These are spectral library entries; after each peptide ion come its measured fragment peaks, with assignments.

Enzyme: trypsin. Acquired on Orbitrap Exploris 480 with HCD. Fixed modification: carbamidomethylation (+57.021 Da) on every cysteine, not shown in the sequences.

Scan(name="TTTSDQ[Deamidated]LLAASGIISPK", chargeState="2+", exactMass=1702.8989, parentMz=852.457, ms2=[
    (129.102,11,"y1-H2O"),
    (130.086,23,"y1-NH3"),
    (136.076,10),
    (147.113,14,"y1"),
    (157.097,13),
    (171.076,9),
    (175.108,19,"a2"),
    (185.092,38,"b2-H2O"),
    (185.165,19),
    (186.087,10),
    (203.103,27,"b2"),
    (244.165,52,"y2"),
    (245.077,9,"int. DQ[Deamidated]"),
    (270.181,11),
    (286.103,10,"int. TSD-H2O"),
    (286.140,26,"b3-H2O"),
    (295.150,8),
    (304.113,13,"int. TSD"),
    (331.198,63,"y3"),
    (332.109,11,"int. SDQ[Deamidated]"),
    (358.161,9,"int. DQ[Deamidated]L"),
    (373.171,8,"b4-H2O"),
    (400.219,13),
    (405.162,8,"int. TTSD"),
    (433.156,13,"int. TSDQ[Deamidated]"),
    (444.282,21,"y4"),
    (445.194,9,"int. SDQ[Deamidated]L"),
    (488.197,8,"b5-H2O"),
    (506.207,9,"b5"),
    (507.303,11),
    (513.304,12),
    (528.227,9),
    (535.307,8),
    (546.238,10),
    (599.229,12),
    (614.394,17,"y6"),
    (617.240,15,"b6-H2O"),
    (635.251,8,"b6"),
    (650.328,9),
    (654.339,19),
    (682.850,10),
    (701.424,36,"y7"),
    (702.437,12),
    (712.318,15),
    (730.329,14,"b7-H2O"),
    (746.883,30),
    (772.456,63,"y8"),
    (803.427,13),
    (843.495,100,"y9"),
    (843.935,9,"p-NH3++"),
    (885.481,13),
    (956.577,79,"y10"),
    (1055.589,41),
    (1069.671,32,"y11"),
    (1124.604,8),
    (1152.602,9),
    (1170.612,67),
    (1198.707,16,"y12"),
    (1307.674,9),
    (1313.732,16,"y13"),
    (1364.702,11),
    (1400.758,18,"y14"),
    (1492.750,13),
    (1501.815,12,"y15")
])
Match probability: 99%